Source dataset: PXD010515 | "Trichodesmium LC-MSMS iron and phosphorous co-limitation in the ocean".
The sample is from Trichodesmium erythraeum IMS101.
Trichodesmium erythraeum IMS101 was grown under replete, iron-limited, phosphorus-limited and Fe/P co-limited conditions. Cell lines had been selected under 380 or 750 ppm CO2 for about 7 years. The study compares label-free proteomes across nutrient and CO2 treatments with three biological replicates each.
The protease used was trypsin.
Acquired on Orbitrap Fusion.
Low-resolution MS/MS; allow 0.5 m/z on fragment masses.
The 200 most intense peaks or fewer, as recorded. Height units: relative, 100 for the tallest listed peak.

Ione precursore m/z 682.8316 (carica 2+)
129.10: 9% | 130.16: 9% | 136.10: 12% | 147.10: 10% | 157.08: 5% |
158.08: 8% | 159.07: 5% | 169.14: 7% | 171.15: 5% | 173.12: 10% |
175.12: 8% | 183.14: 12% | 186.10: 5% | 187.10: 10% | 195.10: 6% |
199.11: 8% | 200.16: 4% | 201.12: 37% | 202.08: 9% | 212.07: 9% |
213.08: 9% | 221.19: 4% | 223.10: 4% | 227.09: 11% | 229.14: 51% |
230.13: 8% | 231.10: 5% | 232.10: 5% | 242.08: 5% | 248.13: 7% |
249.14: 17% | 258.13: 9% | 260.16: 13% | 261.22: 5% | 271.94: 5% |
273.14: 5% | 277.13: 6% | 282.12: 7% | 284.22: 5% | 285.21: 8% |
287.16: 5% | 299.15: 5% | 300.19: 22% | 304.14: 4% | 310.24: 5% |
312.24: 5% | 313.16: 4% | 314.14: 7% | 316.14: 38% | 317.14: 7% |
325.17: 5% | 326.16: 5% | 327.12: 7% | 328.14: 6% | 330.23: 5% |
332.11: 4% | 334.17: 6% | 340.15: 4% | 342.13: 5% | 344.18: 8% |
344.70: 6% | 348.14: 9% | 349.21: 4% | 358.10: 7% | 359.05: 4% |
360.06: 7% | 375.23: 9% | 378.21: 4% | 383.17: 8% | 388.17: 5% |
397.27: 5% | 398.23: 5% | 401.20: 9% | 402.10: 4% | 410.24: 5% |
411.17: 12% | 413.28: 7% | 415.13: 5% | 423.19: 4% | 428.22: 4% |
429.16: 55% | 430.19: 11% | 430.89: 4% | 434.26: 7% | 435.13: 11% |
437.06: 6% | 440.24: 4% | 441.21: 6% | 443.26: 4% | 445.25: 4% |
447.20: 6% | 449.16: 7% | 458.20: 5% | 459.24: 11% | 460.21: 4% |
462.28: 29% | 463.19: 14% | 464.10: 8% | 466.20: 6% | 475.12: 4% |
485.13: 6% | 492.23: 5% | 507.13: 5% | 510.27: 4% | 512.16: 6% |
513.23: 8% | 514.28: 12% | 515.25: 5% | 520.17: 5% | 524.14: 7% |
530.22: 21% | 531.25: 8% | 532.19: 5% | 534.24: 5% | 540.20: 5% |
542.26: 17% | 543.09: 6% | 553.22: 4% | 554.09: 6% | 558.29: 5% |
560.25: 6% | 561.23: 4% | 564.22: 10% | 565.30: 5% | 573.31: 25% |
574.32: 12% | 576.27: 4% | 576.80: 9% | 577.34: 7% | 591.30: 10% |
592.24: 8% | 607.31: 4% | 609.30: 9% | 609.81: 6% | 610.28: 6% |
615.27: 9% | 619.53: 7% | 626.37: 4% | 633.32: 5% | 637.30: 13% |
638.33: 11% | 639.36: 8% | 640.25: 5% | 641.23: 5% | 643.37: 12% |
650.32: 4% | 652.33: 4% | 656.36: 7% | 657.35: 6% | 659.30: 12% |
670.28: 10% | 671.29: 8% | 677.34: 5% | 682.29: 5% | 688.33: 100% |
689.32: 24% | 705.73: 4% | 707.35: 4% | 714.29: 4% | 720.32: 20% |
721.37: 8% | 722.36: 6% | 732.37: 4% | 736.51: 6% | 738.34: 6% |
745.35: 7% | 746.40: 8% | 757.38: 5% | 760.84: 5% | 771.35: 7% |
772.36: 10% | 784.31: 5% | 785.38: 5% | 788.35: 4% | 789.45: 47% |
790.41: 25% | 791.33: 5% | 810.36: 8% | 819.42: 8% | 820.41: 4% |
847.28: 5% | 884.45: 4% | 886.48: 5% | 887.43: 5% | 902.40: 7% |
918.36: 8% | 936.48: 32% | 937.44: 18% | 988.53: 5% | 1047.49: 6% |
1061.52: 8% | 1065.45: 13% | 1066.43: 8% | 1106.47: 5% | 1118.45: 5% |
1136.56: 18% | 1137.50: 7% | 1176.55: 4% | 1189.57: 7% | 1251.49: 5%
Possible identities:
1) LDAEFTPESDIK [firm, 99%]
Mods: none | Formula: C60H93N13O23 | Calculated mass: 1363.6507 Da | Precursor mass error: -1.5 ppm | Explained intensity: 36% | Bond coverage: 10 of 11 | Precursor neutral mass: 1363.649 Da
Assignments: 129.10 = y1-H2O, 147.10 = y1, 201.12 = a2, 229.14 = b2, 260.16 = y2, 282.12 = b3-H2O, 300.19 = b3, 375.23 = y3, 401.20 = a4, 411.17 = b4-H2O, 429.16 = b4, 430.19 = b4 M+1, 445.25 = y4-NH3, 462.28 = y4, 558.29 = b5-H2O, 573.31 = y5-H2O, 576.27 = b5, 591.30 = y5, 659.30 = b6-H2O, 677.34 = b6, 688.33 = y6, 689.32 = y6 M+1, 771.35 = y7-H2O, 772.36 = y7-NH3, 789.45 = y7, 790.41 = y7 M+1, 936.48 = y8, 937.44 = y8 M+1, 1047.49 = y9-H2O, 1065.45 = y9, 1066.43 = y9 M+1, 1136.56 = y10, 1137.50 = y10 M+1